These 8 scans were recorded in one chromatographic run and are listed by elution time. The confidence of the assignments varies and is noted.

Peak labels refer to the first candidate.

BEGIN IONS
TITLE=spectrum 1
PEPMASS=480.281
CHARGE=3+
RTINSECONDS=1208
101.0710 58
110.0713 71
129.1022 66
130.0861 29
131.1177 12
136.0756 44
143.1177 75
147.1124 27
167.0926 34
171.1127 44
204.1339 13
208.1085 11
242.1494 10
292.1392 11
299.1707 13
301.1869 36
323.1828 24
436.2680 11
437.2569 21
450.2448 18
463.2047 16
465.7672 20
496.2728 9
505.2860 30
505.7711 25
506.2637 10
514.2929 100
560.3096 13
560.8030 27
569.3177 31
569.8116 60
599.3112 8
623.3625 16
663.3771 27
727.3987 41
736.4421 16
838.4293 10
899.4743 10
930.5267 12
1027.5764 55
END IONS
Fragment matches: 101.0710 (Q immonium) | 110.0713 (H immonium) | 129.1022 (y1-H2O) | 130.0861 (y1-NH3) | 143.1177 (a2) | 147.1124 (y1) | 171.1127 (b2) | 204.1339 (y2) | 242.1494 (int IQ) | 292.1392 (int PGH) | 299.1707 (int GIQ) | 301.1869 (y3) | 323.1828 (int H[Carbamidomethyl]K) | 436.2680 (int IH[Carbamidomethyl]K) | 437.2569 (y7++) | 465.7672 (y8++) | 514.2929 (y9++) | 569.8116 (y10-NH3++) | 623.3625 (y5) | 663.3771 (y12++) | 727.3987 (int PGHIH[Carbamidomethyl]K) | 736.4421 (y6) | 930.5267 (y8) | 1027.5764 (y9)
Assignment: IGIQPGHIH[Carbamidomethyl]KPGK
Estimated confidence: 60%
Competing matches: IGIQPGHIHK[Carbamidomethyl]PGK (confidence 15%)
The fragments leave the site open.

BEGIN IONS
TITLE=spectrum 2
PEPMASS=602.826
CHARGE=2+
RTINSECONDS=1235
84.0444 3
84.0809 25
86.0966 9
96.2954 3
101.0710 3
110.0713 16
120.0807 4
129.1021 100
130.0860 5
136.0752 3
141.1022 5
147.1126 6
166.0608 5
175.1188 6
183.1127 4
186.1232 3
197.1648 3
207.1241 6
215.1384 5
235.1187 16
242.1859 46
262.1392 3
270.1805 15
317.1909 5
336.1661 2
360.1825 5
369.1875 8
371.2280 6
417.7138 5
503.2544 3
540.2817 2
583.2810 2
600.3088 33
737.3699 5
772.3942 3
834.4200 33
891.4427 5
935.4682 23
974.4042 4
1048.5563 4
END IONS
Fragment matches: 84.0444 (E-H2O immonium) | 86.0966 (L/I immonium) | 110.0713 (H immonium) | 129.1021 (a1) | 175.1188 (y1) | 207.1241 (int PH-CO) | 215.1384 (int IT) | 235.1187 (int PH) | 242.1859 (a2) | 270.1805 (b2) | 317.1909 (y3) | 336.1661 (int TPH) | 360.1825 (y7-H2O++) | 369.1875 (y7++) | 371.2280 (b3) | 417.7138 (y8++) | 503.2544 (y5) | 583.2810 (y6-NH3) | 600.3088 (y6) | 737.3699 (y7) | 834.4200 (y8) | 935.4682 (y9) | 1048.5563 (y10)
Assignment: [Carbamidomethyl]-VITPHPGEAAR
Estimated confidence: 85%
Modifications: carbamidomethylation on the N-terminus
Cleavages seen: 8 of 10
Protein's organism: Escherichia coli

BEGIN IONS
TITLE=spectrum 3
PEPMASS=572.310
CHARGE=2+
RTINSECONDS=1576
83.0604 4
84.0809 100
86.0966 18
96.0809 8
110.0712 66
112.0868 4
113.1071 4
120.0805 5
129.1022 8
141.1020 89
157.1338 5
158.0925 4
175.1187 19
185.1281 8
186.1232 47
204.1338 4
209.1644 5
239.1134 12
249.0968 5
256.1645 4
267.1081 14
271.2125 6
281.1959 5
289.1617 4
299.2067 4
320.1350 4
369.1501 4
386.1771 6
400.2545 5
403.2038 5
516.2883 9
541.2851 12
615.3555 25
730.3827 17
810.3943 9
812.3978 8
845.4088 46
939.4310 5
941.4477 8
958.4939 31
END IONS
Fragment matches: 84.0809 (K-NH3 immonium) | 86.0966 (L/I immonium) | 112.0868 (R-NH3 immonium) | 158.0925 (y1-NH3) | 175.1187 (y1) | 186.1232 (b1) | 271.2125 (a2) | 281.1959 (b2-H2O) | 289.1617 (y2) | 299.2067 (b2) | 386.1771 (y3-NH3) | 403.2038 (y3) | 516.2883 (y4) | 615.3555 (y5) | 730.3827 (y6) | 845.4088 (y7) | 958.4939 (y8)
Assignment: [Carbamidomethyl]-KLDDVLNNR
Estimated confidence: 75%
Competing matches: K[Carbamidomethyl]LDDVLNNR (confidence 15%)
The fragments leave the site open.
Protein's organism: Escherichia coli

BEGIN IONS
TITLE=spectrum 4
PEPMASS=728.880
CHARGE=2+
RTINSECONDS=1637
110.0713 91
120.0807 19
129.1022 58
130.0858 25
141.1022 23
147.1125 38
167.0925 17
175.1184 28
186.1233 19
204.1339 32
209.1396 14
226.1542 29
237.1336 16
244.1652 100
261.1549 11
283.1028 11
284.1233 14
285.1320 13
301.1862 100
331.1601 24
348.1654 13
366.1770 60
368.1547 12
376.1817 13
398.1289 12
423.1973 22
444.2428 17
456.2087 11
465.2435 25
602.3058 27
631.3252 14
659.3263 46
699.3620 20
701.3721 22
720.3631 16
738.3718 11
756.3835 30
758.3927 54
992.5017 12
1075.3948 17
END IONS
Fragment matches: 110.0713 (H immonium) | 129.1022 (y1-H2O) | 130.0858 (y1-NH3) | 147.1125 (y1) | 209.1396 (int HV-CO) | 226.1542 (y2-H2O) | 237.1336 (int HV) | 244.1652 (y2) | 284.1233 (int PEG) | 348.1654 (b3-H2O) | 366.1770 (b3) | 456.2087 (int PEGAT) | 465.2435 (b4) | 602.3058 (y6) | 631.3252 (a5) | 659.3263 (b5) | 699.3620 (y7) | 720.3631 (prec-NH3++) | 758.3927 (b6) | 992.5017 (y9)
Assignment: DIHVH[Carbamidomethyl]VPEGATPK
Estimated confidence: 65%
Competing matches: DIHVHVPE[Carbamidomethyl]GATPK (confidence 5%)
The fragments leave the site open.

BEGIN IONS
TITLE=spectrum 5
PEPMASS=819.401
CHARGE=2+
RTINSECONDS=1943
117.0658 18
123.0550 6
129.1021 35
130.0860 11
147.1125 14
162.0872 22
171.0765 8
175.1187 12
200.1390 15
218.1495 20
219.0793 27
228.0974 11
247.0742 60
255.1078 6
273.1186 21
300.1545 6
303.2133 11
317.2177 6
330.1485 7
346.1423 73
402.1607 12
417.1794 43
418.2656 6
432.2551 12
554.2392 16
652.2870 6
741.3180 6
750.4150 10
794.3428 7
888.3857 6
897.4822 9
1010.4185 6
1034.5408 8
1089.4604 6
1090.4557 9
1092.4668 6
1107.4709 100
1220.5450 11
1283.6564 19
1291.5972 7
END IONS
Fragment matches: 117.0658 (a1) | 129.1021 (y1-H2O) | 130.0860 (y1-NH3) | 147.1125 (y1) | 200.1390 (y2-H2O) | 218.1495 (y2) | 255.1078 (b2-H2O) | 273.1186 (b2) | 317.2177 (y3) | 402.1607 (b3) | 418.2656 (y4) | 652.2870 (b11-H2O++) | 741.3180 (b6) | 750.4150 (y7) | 888.3857 (b7) | 897.4822 (y8) | 1034.5408 (y9) | 1092.4668 (b9) | 1220.5450 (b10)
Assignment: [Carbamidomethyl]-SQETTHFGFQTVAK
Estimated confidence: 75%

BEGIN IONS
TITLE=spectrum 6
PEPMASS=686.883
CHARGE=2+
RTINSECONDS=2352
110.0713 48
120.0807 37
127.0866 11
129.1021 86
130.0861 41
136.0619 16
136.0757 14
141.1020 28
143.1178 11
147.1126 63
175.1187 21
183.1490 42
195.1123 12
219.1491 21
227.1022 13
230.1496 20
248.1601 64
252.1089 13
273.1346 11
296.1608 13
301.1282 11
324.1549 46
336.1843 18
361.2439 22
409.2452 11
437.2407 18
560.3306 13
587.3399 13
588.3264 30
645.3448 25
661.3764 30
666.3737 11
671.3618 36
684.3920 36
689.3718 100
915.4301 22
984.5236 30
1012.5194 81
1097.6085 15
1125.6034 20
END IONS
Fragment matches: 120.0807 (F immonium) | 129.1021 (y1-H2O) | 130.0861 (y1-NH3) | 147.1126 (y1) | 195.1123 (int PP) | 227.1022 (int PE) | 230.1496 (y2-H2O) | 248.1601 (y2) | 296.1608 (int TPP) | 324.1549 (int PPE) | 336.1843 (b6-H2O++) | 361.2439 (y3) | 437.2407 (int PPEL) | 560.3306 (a5) | 587.3399 (y5) | 588.3264 (b5) | 661.3764 (a6) | 671.3618 (b6-H2O) | 684.3920 (y6) | 689.3718 (b6) | 984.5236 (a9) | 1012.5194 (b9) | 1097.6085 (a10) | 1125.6034 (b10)
Assignment: [Carbamidomethyl]-RGFAVTPPELTK
Estimated confidence: 60%

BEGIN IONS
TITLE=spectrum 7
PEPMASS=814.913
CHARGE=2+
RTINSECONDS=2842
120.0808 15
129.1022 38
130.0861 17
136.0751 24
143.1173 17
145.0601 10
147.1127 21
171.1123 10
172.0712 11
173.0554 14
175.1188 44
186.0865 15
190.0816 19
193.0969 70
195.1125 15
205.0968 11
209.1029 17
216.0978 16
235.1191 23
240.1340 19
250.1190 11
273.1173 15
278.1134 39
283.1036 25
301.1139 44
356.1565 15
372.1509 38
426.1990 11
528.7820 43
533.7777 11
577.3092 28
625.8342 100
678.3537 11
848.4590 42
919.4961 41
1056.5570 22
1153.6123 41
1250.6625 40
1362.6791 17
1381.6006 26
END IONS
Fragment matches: 120.0808 (F immonium) | 136.0751 (Y immonium) | 143.1173 (int GL-CO) | 171.1123 (int GL) | 175.1188 (y1) | 193.0969 (a1) | 195.1125 (int PP) | 205.0968 (int FG) | 209.1029 (int HA) | 235.1191 (int PH) | 250.1190 (a2) | 273.1173 (y2-NH3) | 278.1134 (b2) | 528.7820 (y10++) | 577.3092 (y11++) | 625.8342 (y12++) | 678.3537 (y6) | 848.4590 (y8) | 919.4961 (y9) | 1056.5570 (y10) | 1153.6123 (y11) | 1250.6625 (y12)
Assignment: [Carbamidomethyl]-YGTPPHAGLAFGLDR
Estimated confidence: 70%

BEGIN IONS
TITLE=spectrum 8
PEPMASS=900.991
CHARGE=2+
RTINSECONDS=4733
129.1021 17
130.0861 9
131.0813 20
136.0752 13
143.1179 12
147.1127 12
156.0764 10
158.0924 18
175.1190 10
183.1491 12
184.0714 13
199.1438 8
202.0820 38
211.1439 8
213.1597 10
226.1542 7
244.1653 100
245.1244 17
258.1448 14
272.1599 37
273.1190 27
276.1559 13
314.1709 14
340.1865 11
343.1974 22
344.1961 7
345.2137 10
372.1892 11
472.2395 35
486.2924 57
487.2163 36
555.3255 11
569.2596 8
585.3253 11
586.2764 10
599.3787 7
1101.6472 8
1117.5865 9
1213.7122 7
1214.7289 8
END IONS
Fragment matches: 129.1021 (y1-H2O) | 130.0861 (y1-NH3) | 131.0813 (a1) | 147.1127 (y1) | 183.1491 (int LP-CO) | 211.1439 (int LP) | 213.1597 (int LV) | 244.1653 (a2) | 258.1448 (y2-H2O) | 272.1599 (b2) | 276.1559 (y2) | 314.1709 (int IAE) | 340.1865 (int PIE) | 343.1974 (b3) | 472.2395 (b4) | 486.2924 (y4) | 585.3253 (b5) | 599.3787 (y5) | 1117.5865 (y9)
Assignment: [Carbamidomethyl]-TIAELVEQFNLPIEK
Estimated confidence: 70%

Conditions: Derived from Escherichia coli. Enzyme used for proteolysis: trypsin. Instrument used: Q Exactive. Fragmentation used: HCD.